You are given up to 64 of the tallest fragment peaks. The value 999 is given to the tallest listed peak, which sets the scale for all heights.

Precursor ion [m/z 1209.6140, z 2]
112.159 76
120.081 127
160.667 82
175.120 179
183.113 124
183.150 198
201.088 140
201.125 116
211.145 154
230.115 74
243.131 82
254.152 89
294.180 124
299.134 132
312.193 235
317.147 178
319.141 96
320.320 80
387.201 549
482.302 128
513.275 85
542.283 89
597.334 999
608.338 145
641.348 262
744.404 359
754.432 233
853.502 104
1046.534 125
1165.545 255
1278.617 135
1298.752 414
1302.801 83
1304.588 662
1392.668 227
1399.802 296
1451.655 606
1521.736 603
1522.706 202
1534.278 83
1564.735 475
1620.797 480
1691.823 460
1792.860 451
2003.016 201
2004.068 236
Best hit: VTAGSPITAVENIEEYFPLPDR
Confidence: 0.99
Other candidates: nothing close
Chemical formula: C109H168N26O36
Theoretical neutral mass: 2417.2115 Da
Share of listed intensity explained: 59%
Species: Bacillus subtilis
Stretches of unproven order: V1-T2, A3-S5, E14-Y16, P18-L19, P20-D21
Ions assigned:
112.159 76 unassigned
120.081 127 immonium F
160.667 82 unassigned
175.120 179 y1
183.113 124 b2-H2O
183.150 198 int(PI-CO)
201.088 140 unassigned
201.125 116 b2
211.145 154 int(PI)
230.115 74 int(TAG)
243.131 82 unassigned
254.152 89 b3-H2O
294.180 124 int(PIT-H2O)
299.134 132 unassigned
312.193 235 int(PIT)
317.147 178 int(TAGS)
319.141 96 unassigned
320.320 80 unassigned
387.201 549 y3
482.302 128 int(PITAV)
513.275 85 b6
542.283 89 unassigned
597.334 999 y5
608.338 145 b7-H2O
641.348 262 unassigned
744.404 359 y6
754.432 233 unassigned
853.502 104 unassigned
1046.534 125 unassigned
1165.545 255 y9
1278.617 135 y10
1298.752 414 unassigned
1302.801 83 unassigned
1304.588 662 unassigned
1392.668 227 y11
1399.802 296 unassigned
1451.655 606 unassigned
1521.736 603 y12
1522.706 202 unassigned
1534.278 83 unassigned
1564.735 475 unassigned
1620.797 480 y13
1691.823 460 y14
1792.860 451 y15
2003.016 201 y17
2004.068 236 unassigned

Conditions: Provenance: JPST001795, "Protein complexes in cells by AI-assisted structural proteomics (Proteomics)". organism=Bacillus subtilis subsp. subtilis str. 168. The sample: strain: 168. Protease for the digest: trypsin. Instrument | Q Exactive.